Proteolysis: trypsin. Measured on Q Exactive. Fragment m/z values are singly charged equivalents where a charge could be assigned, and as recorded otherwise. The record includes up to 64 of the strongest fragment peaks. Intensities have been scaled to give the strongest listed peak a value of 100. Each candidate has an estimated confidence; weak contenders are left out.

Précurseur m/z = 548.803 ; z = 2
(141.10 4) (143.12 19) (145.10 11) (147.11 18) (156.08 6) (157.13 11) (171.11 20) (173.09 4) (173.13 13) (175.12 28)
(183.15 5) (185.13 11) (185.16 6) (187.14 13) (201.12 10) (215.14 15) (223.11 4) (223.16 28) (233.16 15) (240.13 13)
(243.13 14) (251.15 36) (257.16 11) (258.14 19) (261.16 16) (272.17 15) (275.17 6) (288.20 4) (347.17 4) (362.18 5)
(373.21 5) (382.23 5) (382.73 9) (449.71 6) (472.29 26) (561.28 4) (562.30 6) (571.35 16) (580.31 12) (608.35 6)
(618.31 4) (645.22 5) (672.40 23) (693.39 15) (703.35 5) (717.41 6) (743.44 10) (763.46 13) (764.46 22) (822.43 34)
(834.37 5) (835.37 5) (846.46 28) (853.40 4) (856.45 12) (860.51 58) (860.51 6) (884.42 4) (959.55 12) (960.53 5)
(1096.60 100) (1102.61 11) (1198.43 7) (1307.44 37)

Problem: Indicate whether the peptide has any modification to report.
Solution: Modifications to report: none.

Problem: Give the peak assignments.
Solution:
1096.60 → prec+
251.15 → b2+
822.43 → b7+
223.16 → a2+
846.46 → y7+
258.14 → y2-NH3+
147.11 → y1+
693.39 → b6+
959.55 → y8+
580.31 → b5+
257.16 → y2-H2O+
717.41 → y6+
562.30 → b5-H2O+
275.17 → y2+
362.18 → b3-H2O+

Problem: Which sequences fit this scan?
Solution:
#1 HLESLLEQK 0.99

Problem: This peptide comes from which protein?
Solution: ELKS/Rab6-interacting/CAST family member 1 (ERC1, Q8IUD2), residues 345 to 353.